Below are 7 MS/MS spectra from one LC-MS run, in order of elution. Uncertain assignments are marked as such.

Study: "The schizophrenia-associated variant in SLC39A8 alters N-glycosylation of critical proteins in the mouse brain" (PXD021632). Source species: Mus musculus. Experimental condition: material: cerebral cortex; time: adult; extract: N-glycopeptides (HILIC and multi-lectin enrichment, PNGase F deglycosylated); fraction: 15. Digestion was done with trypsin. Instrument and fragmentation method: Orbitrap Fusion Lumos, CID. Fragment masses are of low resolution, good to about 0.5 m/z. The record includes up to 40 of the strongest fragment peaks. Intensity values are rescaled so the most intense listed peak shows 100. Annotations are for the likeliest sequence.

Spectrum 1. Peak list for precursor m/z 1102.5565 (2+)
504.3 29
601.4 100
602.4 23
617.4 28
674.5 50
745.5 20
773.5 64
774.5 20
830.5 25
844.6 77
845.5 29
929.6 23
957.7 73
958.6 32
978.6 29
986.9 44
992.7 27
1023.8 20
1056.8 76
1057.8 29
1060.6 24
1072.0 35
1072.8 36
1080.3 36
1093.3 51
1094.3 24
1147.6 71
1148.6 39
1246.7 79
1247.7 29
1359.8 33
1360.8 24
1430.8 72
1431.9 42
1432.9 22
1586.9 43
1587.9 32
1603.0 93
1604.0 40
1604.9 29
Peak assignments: b2+ = 504.3, y5+ = 601.4, y5+ iso1 = 602.4, b3+ = 617.4, b4+ = 674.5, a5+ = 745.5, b5+ = 773.5, b5+ iso1 = 774.5, y7+ = 830.5, b6+ = 844.6, b6+ iso1 = 845.5, y8+ or a7+ = 929.6, b7+ = 957.7, b7+ iso1 = 958.6, b8+ = 1056.8, b8+ iso1 = 1057.8, y9+ = 1060.6, p-H2O++ = 1093.3, y10+ = 1147.6, y10+ iso1 = 1148.6, y11+ = 1246.7, y11+ iso1 = 1247.7, y12+ = 1359.8, y12+ iso1 = 1360.8, y13+ = 1430.8, y13+ iso1 = 1431.9, y15+ = 1586.9, y15+ iso1 = 1587.9, b13+ = 1603.0, b13+ iso1 = 1604.0
Candidate: (tmt)-C(cam)NLGVAIVSMVNN(deam)STTHR via the M+1 peak
Match confidence: good
Share of listed intensity explained: 82%
Residues whose order the peaks leave open: C1-N2, M10-V11, N12-N13, S14-R18

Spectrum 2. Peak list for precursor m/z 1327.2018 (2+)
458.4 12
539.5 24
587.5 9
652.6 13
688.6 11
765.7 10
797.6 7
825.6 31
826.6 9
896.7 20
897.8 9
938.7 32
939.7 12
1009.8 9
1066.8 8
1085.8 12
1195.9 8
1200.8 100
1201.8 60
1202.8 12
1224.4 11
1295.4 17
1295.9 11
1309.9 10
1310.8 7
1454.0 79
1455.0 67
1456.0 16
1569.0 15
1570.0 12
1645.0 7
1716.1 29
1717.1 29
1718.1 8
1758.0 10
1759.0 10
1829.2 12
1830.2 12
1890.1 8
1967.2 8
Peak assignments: b2+ = 458.4, y2+ = 539.5, b3+ = 587.5, y3+ = 652.6, b4+ = 688.6, y4+ = 765.7, a5+ = 797.6, b5+ = 825.6, b5+ iso1 = 826.6, y5+ = 896.7, y5+ iso1 = 897.8, b6+ = 938.7, b6+ iso1 = 939.7, y6+ = 1009.8, b7+ = 1085.8, y7+ = 1195.9, b8+ = 1200.8, b8+ iso1 = 1201.8, y8+ = 1309.9, y8+ iso1 = 1310.8, y10+ = 1454.0, y10+ iso1 = 1455.0, y11+ = 1569.0, y11+ iso1 = 1570.0, b12+ = 1645.0, y12+ = 1716.1, y12+ iso1 = 1717.1, b13+ = 1758.0, b13+ iso1 = 1759.0, y13+ = 1829.2, y13+ iso1 = 1830.2
Candidate: (tmt)-IN(deam)ETHIFN(deam)GSNWIMLIYK(tmt)
Match confidence: good
Share of listed intensity explained: 87%
Residues whose order the peaks leave open: I1-N2, G9-S10, Y17-K18

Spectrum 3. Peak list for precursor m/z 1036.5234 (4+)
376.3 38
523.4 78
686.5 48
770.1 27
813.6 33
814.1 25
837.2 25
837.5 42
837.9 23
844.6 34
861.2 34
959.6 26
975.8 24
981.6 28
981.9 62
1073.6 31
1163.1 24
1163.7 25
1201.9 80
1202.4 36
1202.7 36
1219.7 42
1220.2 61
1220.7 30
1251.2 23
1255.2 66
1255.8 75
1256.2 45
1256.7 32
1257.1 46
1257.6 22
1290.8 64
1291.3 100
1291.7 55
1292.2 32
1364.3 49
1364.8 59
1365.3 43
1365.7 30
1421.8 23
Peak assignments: y1+ = 376.3, y2+ = 523.4, y3+ = 686.5, y5+ = 844.6, y6+ = 959.6, y7+ = 1073.6, b19++ = 1163.1, y8+ = 1201.9, b20++ = 1219.7, b21++ = 1255.2, b22++ = 1290.8, b23++ = 1364.3
Candidate: (tmt)-C(cam)PLLTPFNDTNVVHTVN(deam)TALAAFNTQNN(deam)GTYFK(tmt)
Match confidence: speculative
Alternative assignments: (tmt)-C(cam)PLLTPFNDTN(deam)VVHTVNTALAAFNTQNN(deam)GTYFK(tmt), speculative; (tmt)-C(cam)PLLTPFN(deam)DTNVVHTVNTALAAFNTQNN(deam)GTYFK(tmt), speculative

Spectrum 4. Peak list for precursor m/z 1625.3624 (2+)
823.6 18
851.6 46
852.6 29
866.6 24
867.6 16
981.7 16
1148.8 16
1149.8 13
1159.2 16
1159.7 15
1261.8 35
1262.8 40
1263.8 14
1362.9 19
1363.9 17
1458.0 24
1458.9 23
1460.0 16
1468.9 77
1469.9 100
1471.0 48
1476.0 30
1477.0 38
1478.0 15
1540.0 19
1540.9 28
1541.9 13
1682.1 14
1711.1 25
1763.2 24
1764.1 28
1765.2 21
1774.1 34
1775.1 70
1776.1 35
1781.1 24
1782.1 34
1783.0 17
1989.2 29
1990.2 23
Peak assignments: a6+ = 823.6, b6+ = 851.6, b6+ iso1 = 852.6, y5+ = 866.6, y5+ iso1 = 867.6, y6+ = 981.7, b9+ = 1148.8, b9+ iso1 = 1149.8, b10+ = 1261.8, b11+ = 1362.9, b11+ iso1 = 1363.9, b12-H2O+ = 1458.0, y10+ = 1468.9, b12+ = 1476.0, y11+ = 1540.0, b15-H2O+ = 1763.2, b15-NH3+ = 1764.1, b15-NH3+ iso1 = 1765.2, y13+ = 1774.1, b15+ = 1781.1
Candidate: (tmt)-SQTTGFPSLITIFSAPNYLDVYNNK(tmt) via the M+1 peak
Match confidence: fair
Alternative assignments: (tmt)-SQTTGFPSLITIFSAPN(deam)YLDVYNNK(tmt), speculative

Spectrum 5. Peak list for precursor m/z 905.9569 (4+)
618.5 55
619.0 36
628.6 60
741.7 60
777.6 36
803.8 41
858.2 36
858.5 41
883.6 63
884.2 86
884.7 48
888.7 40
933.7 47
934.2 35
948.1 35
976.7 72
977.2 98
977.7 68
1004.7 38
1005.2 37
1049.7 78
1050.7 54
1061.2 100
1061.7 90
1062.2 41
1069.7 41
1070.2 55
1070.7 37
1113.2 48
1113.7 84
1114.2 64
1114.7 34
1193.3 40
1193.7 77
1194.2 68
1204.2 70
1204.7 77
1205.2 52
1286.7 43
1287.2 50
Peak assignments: y16++ = 883.6, y18++ = 976.7, b8+ = 1049.7, b8+ iso1 = 1050.7, y19++ = 1069.7, y20++ = 1113.2, y21++ = 1193.3
Candidate: (tmt)-FLN(deam)ATGSQWC(cam)SWSVSQAGLLADFIPDHLLR via the M+1 peak
Match confidence: tentative

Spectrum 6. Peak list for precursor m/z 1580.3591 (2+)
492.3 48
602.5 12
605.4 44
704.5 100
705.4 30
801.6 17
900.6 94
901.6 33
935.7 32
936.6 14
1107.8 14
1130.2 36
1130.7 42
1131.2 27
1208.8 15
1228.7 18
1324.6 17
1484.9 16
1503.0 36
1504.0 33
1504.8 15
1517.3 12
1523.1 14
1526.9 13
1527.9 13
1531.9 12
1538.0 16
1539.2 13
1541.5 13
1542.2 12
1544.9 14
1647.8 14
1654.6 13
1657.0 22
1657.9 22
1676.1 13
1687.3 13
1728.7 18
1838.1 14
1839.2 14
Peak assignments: b2+ = 492.3, y3+ = 602.5, b3+ = 605.4, b4+ = 704.5, b4+ iso1 = 705.4, b5+ = 801.6, b6+ = 900.6, b6+ iso1 = 901.6, y6+ = 935.7, y6+ iso1 = 936.6, y8+ = 1107.8, y18++ = 1130.2, y9+ or b9+ = 1208.8, b11+ = 1484.9, y11+ = 1503.0, y11+ iso1 = 1504.0, b13+ = 1657.0, b13+ iso1 = 1657.9, y14+ = 1838.1, y14+ iso1 = 1839.2
Candidate: (tmt)-FDLVPVPPNLYGDFFTGDAYVILK(tmt) via the M+1 peak
Match confidence: good
Share of listed intensity explained: 67%
Residues whose order the peaks leave open: F1-D2, P7-L10, G12-D13, F14-T16, G17-D18, A19-V21, I22-K24

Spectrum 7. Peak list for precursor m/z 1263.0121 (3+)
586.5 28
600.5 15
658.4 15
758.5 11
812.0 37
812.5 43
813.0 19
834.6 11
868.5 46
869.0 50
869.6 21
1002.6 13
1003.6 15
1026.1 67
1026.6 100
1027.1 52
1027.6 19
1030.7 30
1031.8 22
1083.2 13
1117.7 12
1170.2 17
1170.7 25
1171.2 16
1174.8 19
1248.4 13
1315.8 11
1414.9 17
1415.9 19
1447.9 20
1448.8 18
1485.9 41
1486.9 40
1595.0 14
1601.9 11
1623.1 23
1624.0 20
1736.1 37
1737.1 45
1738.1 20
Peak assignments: y3+ = 586.5, b3+ = 600.5, b5+ = 758.5, b13++ = 812.0, y5+ = 834.6, b14++ = 868.5, b7+ = 1002.6, y16++ = 1026.1, y7+ = 1030.7, y7+ iso1 = 1031.8, y8+ = 1117.7, b19++ = 1170.2, y9+ = 1174.8, b10+ = 1315.8, b11+ = 1414.9, y11+ = 1447.9, y11+ iso1 = 1448.8, b12+ = 1485.9, b12+ iso1 = 1486.9, a13+ = 1595.0, b13+ = 1623.1, b13+ iso1 = 1624.0, b14+ = 1736.1, b14+ iso1 = 1737.1
Candidate: (tmt)-QIETGPFLEAVAHLPPFFDC(cam)LGSPVFTPIK(tmt) via the M+1 peak
Match confidence: good
Share of listed intensity explained: 58%
Residues whose order the peaks leave open: Q1-E3, T4-G5, P6-F7, L8-A10, P15-D19, C20-L21, P24-V25, F26-T27, P28-K30